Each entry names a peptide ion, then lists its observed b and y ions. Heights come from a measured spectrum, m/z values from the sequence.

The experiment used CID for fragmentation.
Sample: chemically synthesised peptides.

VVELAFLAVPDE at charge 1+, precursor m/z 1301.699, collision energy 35
<pre>
360.140; 1 (y3)
441.271; 1 (b4)
459.209; 1 (y4)
512.308; 1 (b5)
530.246; 1 (y5)
643.330; 1 (y6)
659.376; 2 (b6)
772.460; 5 (b7)
790.398; 1 (y7)
843.497; 31 (b8)
861.435; 1 (y8)
942.566; 100 (b9)
974.519; 1 (y9)
1039.619; 1 (b10)
1103.562; 1 (y10)
1154.646; 1 (b11)
</pre>

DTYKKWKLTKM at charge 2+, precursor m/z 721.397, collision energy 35
<pre>
217.082; 1 (b2)
278.153; 6 (y2)
310.694; 1 (y5^2)
379.201; 6 (y3)
380.145; 3 (b3)
411.711; 1 (b6^2)
475.758; 1 (b7^2)
492.285; 9 (y4)
508.240; 3 (b4)
531.828; 6 (y8^2)
532.300; 6 (b8^2)
582.824; 10 (b9^2)
613.360; 15 (y9^2)
620.380; 13 (y5)
636.335; 12 (b5)
646.872; 100 (b10^2)
663.884; 67 (y10^2)
806.459; 29 (y6)
822.414; 12 (b6)
934.554; 30 (y7)
950.509; 10 (b7)
1062.649; 9 (y8)
1063.594; 18 (b8)
1164.641; 17 (b9)
1225.713; 1 (y9)
1292.736; 1 (b10)
1326.760; 1 (y10)
</pre>

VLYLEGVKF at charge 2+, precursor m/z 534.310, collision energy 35
<pre>
166.086; 11 (y1)
213.160; 26 (b2)
290.160; 1 (y5^2)
294.181; 19 (y2)
376.223; 13 (b3)
393.250; 2 (y3)
428.234; 13 (y7^2)
450.271; 17 (y4)
451.771; 13 (b8^2)
484.776; 2 (y8^2)
489.307; 7 (b4)
579.314; 18 (y5)
618.350; 10 (b5)
675.371; 3 (b6)
692.398; 20 (y6)
774.440; 45 (b7)
855.461; 100 (y7)
902.535; 28 (b8)
968.545; 4 (y8)
</pre>

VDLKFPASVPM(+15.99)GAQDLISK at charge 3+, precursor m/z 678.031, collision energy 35
<pre>
215.103; 1 (b2)
234.145; 1 (y2)
288.174; 1 (y5^2)
302.179; 1 (b5^2)
328.187; 1 (b3)
347.229; 1 (y3)
352.203; 1 (y6^2)
386.224; 1 (b7^2)
416.232; 1 (y8^2)
429.740; 1 (b8^2)
456.282; 2 (b4)
460.313; 1 (y4)
479.274; 3 (b9^2)
527.800; 1 (b10^2)
538.276; 100 (y10^2)
575.340; 1 (y5)
587.810; 5 (y11^2)
601.318; 2 (b11^2)
603.350; 2 (b5)
631.326; 1 (y12^2)
665.347; 2 (b13^2)
700.403; 1 (b6)
703.398; 1 (y6)
715.371; 2 (y14^2)
729.376; 1 (b14^2)
771.440; 1 (b7)
774.436; 1 (y7)
786.890; 1 (b15^2)
788.906; 3 (y15^2)
831.457; 3 (y8)
843.432; 2 (b16^2)
852.953; 1 (y16^2)
858.472; 4 (b8)
899.974; 6 (b17^2)
909.495; 2 (y17^2)
943.490; 1 (b18^2)
957.540; 36 (b9)
967.009; 1 (y18^2)
978.492; 1 (y9)
1054.593; 1 (b10)
1075.545; 15 (y10)
1174.614; 1 (y11)
1201.629; 1 (b11)
1258.650; 1 (b12)
1261.646; 1 (y12)
1329.687; 1 (b13)
1332.683; 1 (y13)
1576.804; 1 (y15)
</pre>

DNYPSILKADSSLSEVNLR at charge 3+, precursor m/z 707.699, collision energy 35
<pre>
230.077; 6 (b2)
251.161; 1 (y4^2)
288.203; 1 (y2)
359.198; 1 (y6^2)
393.140; 9 (b3)
402.246; 10 (y3)
415.740; 2 (y7^2)
459.256; 1 (y8^2)
466.248; 1 (b8^2)
490.193; 1 (b4)
501.314; 17 (y4)
559.280; 3 (b10^2)
560.286; 5 (y10^2)
577.225; 4 (b5)
595.804; 2 (y11^2)
630.357; 15 (y5)
646.312; 7 (b12^2)
659.852; 6 (y12^2)
690.309; 25 (b6)
716.394; 5 (y13^2)
717.389; 46 (y6)
746.370; 15 (b14^2)
803.393; 5 (b7)
810.891; 15 (b15^2)
830.473; 7 (y7)
860.425; 12 (b16^2)
864.978; 100 (y16^2)
917.447; 9 (b17^2)
917.505; 9 (y8)
973.989; 7 (b18^2)
1002.525; 2 (b9)
1004.537; 4 (y9)
1117.552; 2 (b10)
1119.564; 1 (y10)
1190.601; 1 (y11)
1204.584; 1 (b11)
1291.616; 2 (b12)
1318.696; 1 (y12)
1491.733; 1 (b14)
</pre>

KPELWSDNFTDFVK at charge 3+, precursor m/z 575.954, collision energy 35
<pre>
178.102; 1 (b3^2)
197.128; 1 (y3^2)
226.155; 4 (b2)
246.181; 6 (y2)
305.166; 3 (y5^2)
327.684; 7 (b5^2)
355.198; 2 (b3)
371.200; 7 (b6^2)
378.700; 7 (y6^2)
393.250; 4 (y3)
428.714; 21 (b7^2)
435.721; 15 (y7^2)
468.282; 19 (b4)
485.735; 23 (b8^2)
493.235; 10 (y8^2)
508.277; 33 (y4)
536.751; 27 (y9^2)
559.269; 57 (b9^2)
609.324; 100 (y5)
609.793; 100 (b10^2)
629.791; 7 (y10^2)
654.361; 22 (b5)
667.307; 3 (b11^2)
686.333; 3 (y11^2)
741.393; 22 (b6)
750.854; 3 (y12^2)
756.393; 31 (y6)
799.380; 2 (y13^2)
856.420; 14 (b7)
870.436; 13 (y7)
970.463; 9 (b8)
985.463; 6 (y8)
1072.495; 4 (y9)
1117.531; 1 (b9)
1333.606; 1 (b11)
</pre>

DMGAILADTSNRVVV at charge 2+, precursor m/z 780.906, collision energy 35
<pre>
247.075; 1 (b2)
304.096; 1 (b3)
316.223; 1 (y3)
375.133; 3 (b4)
445.241; 1 (y8^2)
472.324; 1 (y4)
488.217; 3 (b5)
537.301; 1 (y10^2)
586.367; 3 (y5)
593.843; 2 (y11^2)
601.301; 7 (b6)
623.298; 37 (b12^2)
629.362; 1 (y12^2)
657.872; 5 (y13^2)
672.832; 74 (b13^2)
673.399; 40 (y6)
722.367; 100 (b14^2)
774.447; 1 (y7)
787.365; 1 (b8)
888.413; 3 (b9)
889.474; 4 (y8)
960.511; 4 (y9)
975.445; 1 (b10)
1073.595; 5 (y10)
1089.488; 1 (b11)
1186.679; 2 (y11)
1245.589; 7 (b12)
1257.716; 1 (y12)
1314.738; 1 (y13)
1344.658; 18 (b13)
1443.726; 1 (b14)
1445.778; 1 (y14)
</pre>

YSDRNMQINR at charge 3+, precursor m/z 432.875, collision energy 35
<pre>
145.085; 1 (y2^2)
175.119; 15 (y1)
251.103; 20 (b2)
261.619; 4 (b4^2)
265.656; 2 (y4^2)
289.162; 18 (y2)
331.176; 20 (y5^2)
366.130; 13 (b3)
384.161; 21 (b6^2)
388.198; 11 (y6^2)
402.246; 67 (y3)
448.190; 19 (b7^2)
466.248; 18 (y7^2)
504.732; 12 (b8^2)
522.231; 7 (b4)
523.762; 89 (y8^2)
530.305; 34 (y4)
561.753; 6 (b9^2)
567.278; 100 (y9^2)
636.274; 10 (b5)
661.345; 3 (y5)
767.314; 4 (b6)
895.373; 2 (b7)
</pre>

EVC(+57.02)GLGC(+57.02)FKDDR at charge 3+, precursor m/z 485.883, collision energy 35
<pre>
175.119; 2 (y1)
203.090; 1 (y3^2)
229.118; 1 (b2)
267.138; 1 (y4^2)
290.146; 2 (y2)
340.672; 1 (y5^2)
389.149; 1 (b3)
405.173; 1 (y3)
420.687; 3 (y6^2)
446.170; 1 (b4)
449.198; 100 (y7^2)
505.740; 10 (y8^2)
526.239; 1 (b9^2)
534.251; 40 (y9^2)
559.254; 1 (b5)
583.752; 1 (b10^2)
614.266; 30 (y10^2)
616.276; 1 (b6)
641.266; 1 (b11^2)
663.800; 1 (y11^2)
776.307; 1 (b7)
897.388; 1 (y7)
</pre>

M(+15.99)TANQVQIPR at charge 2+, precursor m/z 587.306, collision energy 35
<pre>
175.119; 4 (y1)
249.090; 17 (b2)
272.172; 100 (y2)
320.127; 5 (b3)
370.724; 1 (y6^2)
385.256; 43 (y3)
427.746; 1 (y7^2)
434.170; 5 (b4)
463.264; 1 (y8^2)
513.314; 41 (y4)
562.229; 13 (b5)
612.383; 25 (y5)
661.297; 14 (b6)
740.441; 13 (y6)
789.356; 18 (b7)
854.484; 34 (y7)
902.440; 57 (b8)
925.521; 20 (y8)
999.493; 1 (b9)
1026.569; 2 (y9)
</pre>

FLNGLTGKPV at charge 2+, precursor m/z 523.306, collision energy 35
<pre>
215.139; 88 (y2)
251.155; 1 (y5^2)
261.160; 30 (b2)
336.208; 1 (y7^2)
343.234; 6 (y3)
375.203; 14 (b3)
393.229; 5 (y8^2)
400.255; 43 (y4)
416.240; 2 (b8^2)
432.224; 14 (b4)
449.771; 4 (y9^2)
464.766; 12 (b9^2)
501.303; 77 (y5)
545.308; 20 (b5)
614.387; 12 (y6)
646.356; 17 (b6)
671.409; 31 (y7)
703.377; 6 (b7)
785.452; 95 (y8)
831.472; 100 (b8)
898.536; 2 (y9)
928.525; 1 (b9)
</pre>

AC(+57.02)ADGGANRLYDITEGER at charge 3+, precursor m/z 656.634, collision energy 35
<pre>
232.075; 7 (b2)
296.140; 1 (y5^2)
303.112; 3 (b3)
304.162; 1 (y2)
352.682; 1 (y6^2)
361.183; 4 (y3)
410.196; 1 (y7^2)
418.139; 4 (b4)
437.185; 3 (b9^2)
475.161; 1 (b5)
490.226; 4 (y4)
493.727; 7 (b10^2)
532.182; 1 (b6)
548.269; 1 (y9^2)
575.259; 9 (b11^2)
591.273; 12 (y5)
603.219; 2 (b7)
626.320; 2 (y10^2)
632.772; 8 (b12^2)
683.341; 4 (y11^2)
689.314; 6 (b13^2)
704.357; 6 (y6)
717.262; 1 (b8)
718.860; 2 (y12^2)
739.838; 2 (b14^2)
747.371; 6 (y13^2)
775.882; 22 (y14^2)
804.360; 2 (b15^2)
819.384; 11 (y7)
833.395; 40 (y15^2)
868.914; 100 (y16^2)
873.363; 1 (b9)
897.392; 2 (b17^2)
948.929; 1 (y17^2)
982.448; 7 (y8)
986.447; 1 (b10)
1095.532; 1 (y9)
1149.511; 1 (b11)
1264.537; 1 (b12)
1377.622; 1 (b13)
1478.669; 1 (b14)
</pre>

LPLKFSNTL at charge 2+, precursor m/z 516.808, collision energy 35
<pre>
211.144; 7 (b2)
226.665; 1 (b4^2)
233.150; 4 (y2)
300.199; 1 (b5^2)
324.228; 5 (b3)
347.193; 1 (y3)
355.198; 1 (y6^2)
400.737; 1 (b7^2)
411.740; 1 (y7^2)
434.225; 5 (y4)
451.261; 27 (b8^2)
452.323; 18 (b4)
460.266; 100 (y8^2)
581.293; 5 (y5)
599.392; 2 (b5)
686.424; 5 (b6)
709.388; 9 (y6)
800.466; 8 (b7)
822.472; 19 (y7)
901.514; 9 (b8)
919.525; 9 (y8)
</pre>